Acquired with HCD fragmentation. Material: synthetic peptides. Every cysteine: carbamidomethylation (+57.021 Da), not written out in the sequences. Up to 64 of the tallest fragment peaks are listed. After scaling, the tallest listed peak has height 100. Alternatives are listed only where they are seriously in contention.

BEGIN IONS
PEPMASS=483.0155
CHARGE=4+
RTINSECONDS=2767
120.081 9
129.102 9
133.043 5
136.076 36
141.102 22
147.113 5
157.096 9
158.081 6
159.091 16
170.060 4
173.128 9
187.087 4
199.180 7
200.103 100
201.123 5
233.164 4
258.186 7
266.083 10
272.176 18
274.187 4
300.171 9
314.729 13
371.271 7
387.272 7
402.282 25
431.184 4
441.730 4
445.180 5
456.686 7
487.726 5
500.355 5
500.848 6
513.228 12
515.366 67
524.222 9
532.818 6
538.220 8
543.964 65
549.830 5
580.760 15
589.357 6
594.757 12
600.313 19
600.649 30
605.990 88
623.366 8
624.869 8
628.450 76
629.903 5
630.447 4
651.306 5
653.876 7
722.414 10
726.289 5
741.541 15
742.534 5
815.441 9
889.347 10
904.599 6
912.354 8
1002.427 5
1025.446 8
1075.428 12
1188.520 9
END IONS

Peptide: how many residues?
It contains 15 residues.

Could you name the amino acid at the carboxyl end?
Lysine [K].

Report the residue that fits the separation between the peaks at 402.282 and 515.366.
Spacing 113.084 -> leucine or isoleucine (L/I), residue mass 113.084.

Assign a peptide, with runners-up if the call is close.
IWGEHEICYLLLVRK
Probability correct: 0.99

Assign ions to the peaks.
147.113 = y_1, 402.282 = y_3, 515.366 = y_4, 258.186 = y_4++, 628.450 = y_5, 314.729 = y_5++, 741.541 = y_6, 371.271 = y_6++, 904.599 = y_7, 532.818 = y_8++, 589.357 = y_9++, 653.876 = y_10++, 722.414 = y_11++, 815.441 = y_13++, 543.964 = y_13+++, 605.990 = y_14+++, 300.171 = b_2, 1025.446 = b_8, 513.228 = b_8++, 1188.520 = b_9, 594.757 = b_9++, 651.306 = b_10++, 129.102 = y_1-H2O, 272.176 = a_2, 133.043 = imm. C(cam), 136.076 = imm. Y, 159.091 = imm. W

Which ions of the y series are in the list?
y1, y3, y4, y5, y6, y7, y8, y9, y10, y11, y13 and y14.

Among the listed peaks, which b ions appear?
b2, b8, b9 and b10.